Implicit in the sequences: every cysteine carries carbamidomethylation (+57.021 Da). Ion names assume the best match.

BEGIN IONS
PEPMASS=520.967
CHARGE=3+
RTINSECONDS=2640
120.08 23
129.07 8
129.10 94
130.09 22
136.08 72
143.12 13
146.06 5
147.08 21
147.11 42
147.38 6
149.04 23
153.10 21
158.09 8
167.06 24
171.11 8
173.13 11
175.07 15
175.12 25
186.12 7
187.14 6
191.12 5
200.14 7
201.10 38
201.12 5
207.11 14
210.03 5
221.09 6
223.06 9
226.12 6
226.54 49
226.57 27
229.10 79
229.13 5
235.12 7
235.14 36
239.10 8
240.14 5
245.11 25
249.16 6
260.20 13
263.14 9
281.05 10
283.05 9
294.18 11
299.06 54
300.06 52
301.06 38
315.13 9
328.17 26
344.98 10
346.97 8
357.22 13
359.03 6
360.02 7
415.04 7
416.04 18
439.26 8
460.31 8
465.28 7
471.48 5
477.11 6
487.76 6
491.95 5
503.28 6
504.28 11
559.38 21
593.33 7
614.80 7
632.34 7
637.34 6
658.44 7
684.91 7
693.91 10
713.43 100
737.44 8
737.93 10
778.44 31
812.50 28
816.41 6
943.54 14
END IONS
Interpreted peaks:
- y1, 147.11
- y2, 260.20
- y3^2+, 187.14
- y4, 460.31
- y5, 559.38
- y6, 658.44
- y12^2+, 693.91
- y13^2+, 737.44
- b2, 175.07
- y1-H2O, 129.10
- y1-NH3, 130.09
- y12-H2O^2+, 684.91
- a2, 147.08
- y13^2+ 13C, 737.93
Putative IDs:
1. SSEEKVDKVVSILK (strong)
Mods: none
Chemical formula: C68H121N17O24
Calculated monoisotopic mass: 1559.8770 Da
Matched intensity: 20%
Bonds covered: 8 of 13
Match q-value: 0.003
Species: Fervidobacterium pennivorans

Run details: The origin of the sample is Fervidobacterium pennivorans DSM 9078. Sample details: strain: DSM 9078; genome: CP003260. The enzyme used for digestion was trypsin. The mass spectrometer used for acquisition was Orbitrap Exploris 480.